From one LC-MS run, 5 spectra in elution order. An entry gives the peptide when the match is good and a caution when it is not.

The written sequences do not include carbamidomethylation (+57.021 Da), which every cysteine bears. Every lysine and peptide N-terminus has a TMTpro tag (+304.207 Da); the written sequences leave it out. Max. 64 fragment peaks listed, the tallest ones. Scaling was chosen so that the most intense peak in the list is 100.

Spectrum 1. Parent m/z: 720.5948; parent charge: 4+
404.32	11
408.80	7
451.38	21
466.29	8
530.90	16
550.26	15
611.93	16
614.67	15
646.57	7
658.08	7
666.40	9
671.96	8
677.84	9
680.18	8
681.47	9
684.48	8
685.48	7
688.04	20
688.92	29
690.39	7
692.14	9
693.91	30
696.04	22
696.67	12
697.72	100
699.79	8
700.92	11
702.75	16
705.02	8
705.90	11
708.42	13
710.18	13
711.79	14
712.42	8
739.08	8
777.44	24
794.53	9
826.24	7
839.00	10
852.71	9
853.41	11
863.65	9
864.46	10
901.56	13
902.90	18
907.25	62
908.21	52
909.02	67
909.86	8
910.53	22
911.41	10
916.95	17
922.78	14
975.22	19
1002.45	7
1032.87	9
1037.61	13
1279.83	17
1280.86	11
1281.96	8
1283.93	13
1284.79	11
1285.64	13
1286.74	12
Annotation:
451.38 → y1 +K
550.26 → y2 +V
408.80 → y4++ +E[+21.9819]D
466.29 → y5++ +D
530.90 → y6++ +E
681.47 → y9++ +GED
839.00 → y11++ +WE
916.95 → y12++ +R
611.93 → y12+++
826.24 → y21+++
404.32 → b1 +V
646.57 → b5
853.41 → b15++
910.53 → b16++ +D
975.22 → b17++ +E
1032.87 → b18++ +D
901.56 → b16-H2O++
First choice: VAGGGTAGGDRWEGEDEDEDVK plus a sodium ion in place of a proton (+21.982 Da), site not determined - 0.90

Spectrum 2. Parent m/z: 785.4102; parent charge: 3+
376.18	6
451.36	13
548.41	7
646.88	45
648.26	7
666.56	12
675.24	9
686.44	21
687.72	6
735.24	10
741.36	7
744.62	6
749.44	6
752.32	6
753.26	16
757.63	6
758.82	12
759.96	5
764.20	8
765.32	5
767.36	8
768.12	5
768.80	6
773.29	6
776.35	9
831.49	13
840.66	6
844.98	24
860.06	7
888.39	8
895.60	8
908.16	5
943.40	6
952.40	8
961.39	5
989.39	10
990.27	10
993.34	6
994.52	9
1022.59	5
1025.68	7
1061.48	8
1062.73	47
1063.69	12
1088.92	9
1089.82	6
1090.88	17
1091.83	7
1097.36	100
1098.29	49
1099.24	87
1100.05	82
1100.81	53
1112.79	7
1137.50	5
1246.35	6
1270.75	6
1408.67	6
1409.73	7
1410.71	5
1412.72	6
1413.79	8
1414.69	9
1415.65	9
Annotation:
451.36 → y1 +K
666.56 → y3 +SQ
646.88 → y9++
776.35 → y12++ +GSD
840.66 → y13++ +Q
990.27 → y16++ +GLE
376.18 → b1 +A
675.24 → b4 +GLE
1062.73 → b8
844.98 → b14++
831.49 → y13-H2O++
888.39 → y5 or b15++
1063.69 → b8 isotope
First choice: AGLEQGSDAGYLAESQK with a sodium ion in place of a proton (+21.982 Da) (unlocalised) - 0.90

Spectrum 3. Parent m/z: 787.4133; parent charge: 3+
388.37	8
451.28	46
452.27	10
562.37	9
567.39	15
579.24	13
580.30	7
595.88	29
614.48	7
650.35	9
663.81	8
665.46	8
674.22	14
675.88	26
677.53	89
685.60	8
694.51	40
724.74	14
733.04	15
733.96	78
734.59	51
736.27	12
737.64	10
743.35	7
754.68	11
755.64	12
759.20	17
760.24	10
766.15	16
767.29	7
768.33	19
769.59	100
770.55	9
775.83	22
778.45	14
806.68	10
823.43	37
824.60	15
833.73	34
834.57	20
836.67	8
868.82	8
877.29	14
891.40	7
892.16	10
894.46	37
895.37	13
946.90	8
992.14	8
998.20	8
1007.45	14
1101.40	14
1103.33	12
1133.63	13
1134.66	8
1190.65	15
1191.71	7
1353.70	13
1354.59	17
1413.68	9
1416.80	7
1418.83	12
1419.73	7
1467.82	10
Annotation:
451.28 → y1 +K
579.24 → y2 +Q
694.51 → y3 +S[+27.9949]
823.43 → y4 +E
894.46 → y5 +A
1007.45 → y6 +L
614.48 → y8++ +GY
1413.68 → y10 +DA
1133.63 → b9
567.39 → b9++
1190.65 → b10 +G
595.88 → b10++
1353.70 → b11 +Y
677.53 → b11++
733.96 → b12++ +L
769.59 → b13++ +A
833.73 → b14++ +E
891.40 → b15++ +S[+27.9949]
562.37 → y2-NH3
452.27 → y1 isotope
824.60 → y4 isotope
895.37 → y5 isotope
1134.66 → b9 isotope
1191.71 → b10 isotope
First choice: AGLEQGSDAGYLAES[+27.9949]QK - 0.90

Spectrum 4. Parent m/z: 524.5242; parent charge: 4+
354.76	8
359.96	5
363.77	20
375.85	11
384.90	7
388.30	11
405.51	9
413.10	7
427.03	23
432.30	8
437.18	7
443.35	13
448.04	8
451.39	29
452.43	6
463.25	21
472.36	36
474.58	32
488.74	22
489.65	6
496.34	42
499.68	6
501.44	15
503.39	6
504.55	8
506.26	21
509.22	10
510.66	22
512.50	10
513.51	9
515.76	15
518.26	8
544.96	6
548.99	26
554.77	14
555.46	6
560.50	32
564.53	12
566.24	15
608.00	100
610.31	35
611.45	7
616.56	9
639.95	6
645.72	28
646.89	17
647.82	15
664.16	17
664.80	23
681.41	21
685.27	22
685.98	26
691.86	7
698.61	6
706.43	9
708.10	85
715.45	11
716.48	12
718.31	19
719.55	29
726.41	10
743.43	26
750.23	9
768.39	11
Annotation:
451.39 → y1 +K
566.24 → y2 +D
726.41 → y3 +C
564.53 → y6++ +E[+21.9819]LH
608.00 → y7++ +S
708.10 → y9++ +SL
472.36 → y9+++
743.43 → y10++ +A
496.34 → y10+++
463.25 → b2 +GT
610.31 → b3 +F
681.41 → b4 +A
768.39 → b5 +S
560.50 → b8++ +LSE[+21.9819]
452.43 → y1 isotope
611.45 → b3 isotope
First choice: GTFASLSELHCDK with a sodium ion in place of a proton (+21.982 Da); the site is not settled - 0.90

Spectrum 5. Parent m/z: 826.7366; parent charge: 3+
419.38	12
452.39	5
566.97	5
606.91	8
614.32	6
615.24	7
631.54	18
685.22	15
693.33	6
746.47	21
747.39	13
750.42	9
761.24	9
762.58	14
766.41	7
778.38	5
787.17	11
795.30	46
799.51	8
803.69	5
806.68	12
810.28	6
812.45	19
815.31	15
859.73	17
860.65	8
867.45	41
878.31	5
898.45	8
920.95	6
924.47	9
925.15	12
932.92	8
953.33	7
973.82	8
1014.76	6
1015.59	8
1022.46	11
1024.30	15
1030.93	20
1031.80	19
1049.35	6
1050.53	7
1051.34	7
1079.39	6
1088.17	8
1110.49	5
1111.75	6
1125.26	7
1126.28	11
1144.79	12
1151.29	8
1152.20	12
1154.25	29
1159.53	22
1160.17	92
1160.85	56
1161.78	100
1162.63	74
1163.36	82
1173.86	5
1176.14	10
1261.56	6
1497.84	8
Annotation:
1261.56 → y7
1030.93 → y14++
419.38 → b1 +N
746.47 → b4 +PDD
685.22 → b9++
766.41 → b10++ +Y
795.30 → b11++ +G
1014.76 → b14++ +EFY
631.54 → b3 or y7++
859.73 → b12++ or b5
747.39 → b4 isotope
First choice: NPDDITQEEYGEFYK + a sodium ion in place of a proton (+21.982 Da) (site open) - 0.40

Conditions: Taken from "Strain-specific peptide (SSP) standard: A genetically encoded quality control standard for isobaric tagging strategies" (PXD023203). In terms of species, the sample is from Mus musculus. Sample details: material: liver; mixed channels: liver from 8 mouse strains (129S1/SvImJ, A/J, C57BL/6J, CAST/EiJ, NOD/ShiLtJ, NZO/HlLtJ, PWK/PhJ, WSB/EiJ). The proteins were cleaved with trypsin. The spectra come from Orbitrap Eclipse, and fragmentation was by CID. Fragment m/z values are accurate only to about 0.5.